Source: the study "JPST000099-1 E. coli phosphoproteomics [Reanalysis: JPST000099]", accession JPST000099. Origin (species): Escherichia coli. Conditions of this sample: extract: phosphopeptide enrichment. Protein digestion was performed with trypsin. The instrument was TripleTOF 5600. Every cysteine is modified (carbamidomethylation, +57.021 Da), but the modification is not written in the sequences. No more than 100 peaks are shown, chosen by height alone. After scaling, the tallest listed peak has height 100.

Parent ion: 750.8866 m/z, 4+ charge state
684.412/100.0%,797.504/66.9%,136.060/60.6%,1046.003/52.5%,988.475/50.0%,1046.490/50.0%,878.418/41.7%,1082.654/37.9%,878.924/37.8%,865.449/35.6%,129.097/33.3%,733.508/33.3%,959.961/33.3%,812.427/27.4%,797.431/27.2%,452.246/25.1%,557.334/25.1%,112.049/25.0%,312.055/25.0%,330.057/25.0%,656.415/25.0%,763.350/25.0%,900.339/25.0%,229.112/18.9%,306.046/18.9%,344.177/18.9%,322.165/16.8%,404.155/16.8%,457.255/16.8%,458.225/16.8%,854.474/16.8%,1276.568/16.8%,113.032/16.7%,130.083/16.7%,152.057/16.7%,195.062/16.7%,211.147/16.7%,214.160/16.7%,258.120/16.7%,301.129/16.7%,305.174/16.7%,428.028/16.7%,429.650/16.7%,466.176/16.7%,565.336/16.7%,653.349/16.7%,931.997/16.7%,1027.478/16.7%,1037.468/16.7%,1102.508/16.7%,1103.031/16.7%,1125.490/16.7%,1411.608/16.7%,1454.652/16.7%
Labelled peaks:
- 452.246: y4
- 565.336: y5 +I
- 865.449: y8 +DNA
- 878.418: y15^2
- 959.961: y16^2 +Y
- 988.475: y17^2 +G
- 1102.508: y19^2 +LD
- 684.412: b6
- 797.504: b7 +I
- 1037.468: y18-NH3^2
- 656.415: a6
- 878.924: y15^2 isotope
Candidate peptides:
1. KPM(ox)VLVILDGYGYREEQQDNAIFSAK	90%
Chemical formula: C134H210N34O42S
Backbone bonds with an ion: 8 of 25
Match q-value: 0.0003
Protein match: 2,3-bisphosphoglycerate-independent phosphoglycerate mutase (gpmI, Q8XDE9)
Protein's organism: Escherichia coli